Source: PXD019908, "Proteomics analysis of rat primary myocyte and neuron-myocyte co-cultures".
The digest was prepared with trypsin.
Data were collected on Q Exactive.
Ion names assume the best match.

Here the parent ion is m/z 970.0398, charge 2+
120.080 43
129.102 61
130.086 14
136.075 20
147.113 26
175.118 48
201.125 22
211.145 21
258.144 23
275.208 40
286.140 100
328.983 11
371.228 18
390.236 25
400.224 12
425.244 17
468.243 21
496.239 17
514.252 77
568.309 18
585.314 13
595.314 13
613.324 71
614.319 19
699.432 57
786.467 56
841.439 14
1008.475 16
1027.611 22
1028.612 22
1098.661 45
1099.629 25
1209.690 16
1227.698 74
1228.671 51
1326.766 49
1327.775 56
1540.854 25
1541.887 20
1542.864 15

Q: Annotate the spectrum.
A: y1-H2O 129.102, y1-NH3 130.086, y1 147.113, int PL 211.145, a3 258.144, y2 275.208, b3 286.140, y3 390.236, int PLVD 425.244, b5-H2O 496.239, b5 514.252, b6-H2O 595.314, b6 613.324, y6 699.432, y7 786.467, b8 841.439, y9 1027.611, y9 13C 1028.612, y10 1098.661, y11-H2O 1209.690, y11 1227.698, y12 1326.766, y12 13C 1327.775, y14 1540.854

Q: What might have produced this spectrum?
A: DGLLDVVEALQSPLVDKK, 0.99

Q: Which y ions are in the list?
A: y1, y2, y3, y6, y7, y9, y10, y11, y12 and y14.

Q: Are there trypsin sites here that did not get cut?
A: 1; cleavage was missed after K17.